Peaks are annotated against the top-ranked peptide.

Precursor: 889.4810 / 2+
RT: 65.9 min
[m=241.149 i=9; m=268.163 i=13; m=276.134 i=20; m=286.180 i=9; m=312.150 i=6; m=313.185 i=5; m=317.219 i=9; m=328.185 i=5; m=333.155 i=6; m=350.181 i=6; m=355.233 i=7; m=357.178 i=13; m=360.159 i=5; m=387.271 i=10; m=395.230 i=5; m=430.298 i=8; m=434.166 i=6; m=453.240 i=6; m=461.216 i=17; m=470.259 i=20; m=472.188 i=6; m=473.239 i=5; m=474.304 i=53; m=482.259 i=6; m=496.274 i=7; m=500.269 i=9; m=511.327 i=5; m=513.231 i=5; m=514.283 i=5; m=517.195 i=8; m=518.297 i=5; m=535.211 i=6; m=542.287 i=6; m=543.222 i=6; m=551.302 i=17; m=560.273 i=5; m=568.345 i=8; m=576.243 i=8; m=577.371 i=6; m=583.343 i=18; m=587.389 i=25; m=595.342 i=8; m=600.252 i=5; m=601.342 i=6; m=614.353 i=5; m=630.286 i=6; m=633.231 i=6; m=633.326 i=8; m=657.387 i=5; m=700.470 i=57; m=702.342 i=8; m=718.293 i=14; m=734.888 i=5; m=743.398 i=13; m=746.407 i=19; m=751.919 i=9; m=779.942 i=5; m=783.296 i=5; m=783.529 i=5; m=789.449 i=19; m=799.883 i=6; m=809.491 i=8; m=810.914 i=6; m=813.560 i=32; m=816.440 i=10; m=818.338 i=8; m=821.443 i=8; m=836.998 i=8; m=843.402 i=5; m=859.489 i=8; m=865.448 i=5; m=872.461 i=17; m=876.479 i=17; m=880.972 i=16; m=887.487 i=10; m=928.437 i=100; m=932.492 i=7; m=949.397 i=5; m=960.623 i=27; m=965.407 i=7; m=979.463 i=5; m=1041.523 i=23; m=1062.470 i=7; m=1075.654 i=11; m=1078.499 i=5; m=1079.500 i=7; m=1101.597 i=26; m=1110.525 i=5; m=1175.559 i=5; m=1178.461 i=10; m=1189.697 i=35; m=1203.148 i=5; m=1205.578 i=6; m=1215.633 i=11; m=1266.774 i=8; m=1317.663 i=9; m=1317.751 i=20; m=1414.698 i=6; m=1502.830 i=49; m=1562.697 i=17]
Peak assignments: 387.271 = y3; 474.304 = y4; 587.389 = y5; 700.470 = y6; 813.560 = y7; 960.623 = y8; 1075.654 = y9; 1189.697 = y10; 595.342 = y10 2+; 1317.751 = y11; 1502.830 = y13; 751.919 = y13 2+; 276.134 = b2; 333.155 = b3; 461.216 = b4; 818.338 = b7; 965.407 = b8; 1078.499 = b9; 743.398 = y13-NH3 2+; 880.972 = parent-NH3 2+; 1079.500 = b9 isotope
Likeliest peptide: FQGQQNDFILLSLVR (confidence 99%)
Theoretical neutral mass: 1776.9523 Da; Mass error: -2.7 ppm; Matched intensity: 36%; Cleavages seen: 11 of 14; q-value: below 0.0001; Precursor neutral mass: 1776.947 Da; Residues whose order the peaks leave open: F1-Q2, L13-R15

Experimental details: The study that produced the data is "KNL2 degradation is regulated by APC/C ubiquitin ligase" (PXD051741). Sample: Arabidopsis thaliana. Experimental condition: extract: IgG bead affinity purification, in-gel tryptic digest. Digestion: trypsin. These spectra were measured on maXis.